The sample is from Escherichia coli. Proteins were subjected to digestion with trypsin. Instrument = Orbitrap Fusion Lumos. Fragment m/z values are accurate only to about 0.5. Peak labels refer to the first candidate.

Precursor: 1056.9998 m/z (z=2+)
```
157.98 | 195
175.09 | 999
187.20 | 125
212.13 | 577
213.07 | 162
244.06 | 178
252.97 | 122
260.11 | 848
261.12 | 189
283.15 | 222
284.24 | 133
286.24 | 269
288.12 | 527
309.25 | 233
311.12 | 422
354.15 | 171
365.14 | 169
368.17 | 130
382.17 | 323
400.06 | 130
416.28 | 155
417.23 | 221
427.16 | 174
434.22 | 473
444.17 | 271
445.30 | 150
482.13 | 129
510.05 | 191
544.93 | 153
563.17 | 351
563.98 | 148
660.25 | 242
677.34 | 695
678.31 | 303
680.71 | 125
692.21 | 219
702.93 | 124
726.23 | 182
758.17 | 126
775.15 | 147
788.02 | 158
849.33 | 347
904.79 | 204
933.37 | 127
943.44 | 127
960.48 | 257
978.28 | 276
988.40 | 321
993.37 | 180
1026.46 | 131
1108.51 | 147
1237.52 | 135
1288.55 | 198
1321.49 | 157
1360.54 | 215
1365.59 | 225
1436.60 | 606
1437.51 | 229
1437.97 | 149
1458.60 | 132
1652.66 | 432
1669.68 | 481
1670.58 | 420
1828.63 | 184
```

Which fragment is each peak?
ion	m/z
y1	175.09
y3	434.22
y4	563.17
y5	677.34
y7	849.33
y8	978.28
y10	1288.55
y11++	680.71
y12	1458.60
y14	1669.68
b2	288.12
b3	444.17
b8	988.40
b11	1321.49
b12	1436.60
y1-NH3	157.98
y3-NH3	417.23
y5-NH3	660.25
y9-NH3	1108.51
y14-NH3	1652.66
b3-NH3	427.16
a2	260.11
a3 or y3-H2O	416.28
y4 M+1	563.98
y5 M+1	678.31
b12 M+1	1437.51
y14 M+1	1670.58

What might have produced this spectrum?
1) TWRPNVAYFEGDNEMKR: 99%

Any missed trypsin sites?
1, on the C-terminal side of K16.

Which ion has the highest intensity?
The identity of the m/z 175.09 peak is y1: the last residue (R), charge 1+.

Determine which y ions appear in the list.
y1, y3, y4, y5, y7, y8, y10, y11, y12 and y14.